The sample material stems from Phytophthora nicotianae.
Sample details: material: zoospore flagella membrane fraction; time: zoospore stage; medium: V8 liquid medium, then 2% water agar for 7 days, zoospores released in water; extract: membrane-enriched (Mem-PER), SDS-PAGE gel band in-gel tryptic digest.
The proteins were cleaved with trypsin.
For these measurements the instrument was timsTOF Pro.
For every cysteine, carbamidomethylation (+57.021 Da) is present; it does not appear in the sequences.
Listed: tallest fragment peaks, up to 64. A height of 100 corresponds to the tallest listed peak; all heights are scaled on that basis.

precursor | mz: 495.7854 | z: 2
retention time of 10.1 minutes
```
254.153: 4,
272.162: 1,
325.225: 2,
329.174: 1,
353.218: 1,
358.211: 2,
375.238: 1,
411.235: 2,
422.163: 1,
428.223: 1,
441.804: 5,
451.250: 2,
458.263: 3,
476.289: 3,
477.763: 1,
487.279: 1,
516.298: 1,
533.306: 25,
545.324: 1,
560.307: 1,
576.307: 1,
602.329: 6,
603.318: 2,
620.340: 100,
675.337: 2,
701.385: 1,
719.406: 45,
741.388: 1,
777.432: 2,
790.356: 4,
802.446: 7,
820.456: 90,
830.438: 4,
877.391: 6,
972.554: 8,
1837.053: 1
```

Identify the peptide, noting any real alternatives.
AVTVSGTTVR, 99%

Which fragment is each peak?
254.153 = b(3)-H2O; 272.162 = b(3); 353.218 = b(4)-H2O; 358.211 = y(3)-NH3; 375.238 = y(3); 458.263 = b(5); 476.289 = y(4); 533.306 = y(5); 602.329 = y(6)-H2O; 603.318 = y(6)-NH3; 620.340 = y(6); 719.406 = y(7); 802.446 = y(8)-H2O; 820.456 = y(8)

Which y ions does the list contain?
y3, y4, y5, y6, y7 and y8.

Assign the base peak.
m/z 620.340 represents y(6), namely the last 6 residues (SGTTVR), charge 1+.

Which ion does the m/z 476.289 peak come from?
At m/z 476.289 the ion is y(4), which denotes the last 4 residues (TTVR), charge 1+.

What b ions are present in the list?
b3 and b5.